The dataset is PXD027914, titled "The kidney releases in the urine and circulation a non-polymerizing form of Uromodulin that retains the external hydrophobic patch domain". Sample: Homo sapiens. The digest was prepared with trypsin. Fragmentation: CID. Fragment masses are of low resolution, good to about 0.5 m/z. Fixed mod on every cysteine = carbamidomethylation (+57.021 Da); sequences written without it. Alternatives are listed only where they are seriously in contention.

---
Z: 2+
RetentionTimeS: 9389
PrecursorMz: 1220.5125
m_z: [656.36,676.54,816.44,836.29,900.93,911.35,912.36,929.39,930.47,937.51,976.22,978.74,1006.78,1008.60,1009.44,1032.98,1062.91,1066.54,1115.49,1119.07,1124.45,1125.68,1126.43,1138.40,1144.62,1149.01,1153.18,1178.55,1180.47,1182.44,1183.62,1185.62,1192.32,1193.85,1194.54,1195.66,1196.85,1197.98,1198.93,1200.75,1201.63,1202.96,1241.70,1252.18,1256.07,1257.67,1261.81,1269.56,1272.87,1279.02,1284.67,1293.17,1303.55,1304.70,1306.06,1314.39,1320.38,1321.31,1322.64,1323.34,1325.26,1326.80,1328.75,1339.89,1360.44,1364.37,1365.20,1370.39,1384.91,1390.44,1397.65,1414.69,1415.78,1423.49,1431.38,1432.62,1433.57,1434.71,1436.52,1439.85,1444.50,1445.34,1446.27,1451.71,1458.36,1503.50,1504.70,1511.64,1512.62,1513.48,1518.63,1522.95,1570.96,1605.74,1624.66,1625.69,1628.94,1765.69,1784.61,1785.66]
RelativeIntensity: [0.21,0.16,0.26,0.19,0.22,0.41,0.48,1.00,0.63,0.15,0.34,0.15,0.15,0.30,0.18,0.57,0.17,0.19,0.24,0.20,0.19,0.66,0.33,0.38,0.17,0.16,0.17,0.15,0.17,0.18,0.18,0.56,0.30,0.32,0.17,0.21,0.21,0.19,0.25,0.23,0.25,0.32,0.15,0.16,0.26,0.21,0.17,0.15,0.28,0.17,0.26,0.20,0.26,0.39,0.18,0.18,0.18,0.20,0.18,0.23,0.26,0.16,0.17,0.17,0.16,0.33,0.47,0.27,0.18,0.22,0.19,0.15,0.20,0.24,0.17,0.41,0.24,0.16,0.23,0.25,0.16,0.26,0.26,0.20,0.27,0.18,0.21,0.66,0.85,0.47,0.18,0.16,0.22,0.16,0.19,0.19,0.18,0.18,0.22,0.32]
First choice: EQGGQGVCLPNYEATCWLWGD
P(correct): 0.70
Other candidates: none
Observed mass: 2439.010 Da
Peaks accounted for: 836.29 y6, 937.51 y7, 1511.64 y12, 1624.66 y13, 1784.61 y14, 656.36 b7, 816.44 b8, 929.39 b9, 1303.55 b12, 1432.62 b13, 1503.50 b14, 911.35 b9-H2O, 912.36 b9-NH3, 1008.60 y8 or b10-H2O, 1414.69 y11 or b13-H2O, 930.47 b9 iso1, 1433.57 b13 iso1, 1625.69 y13 iso1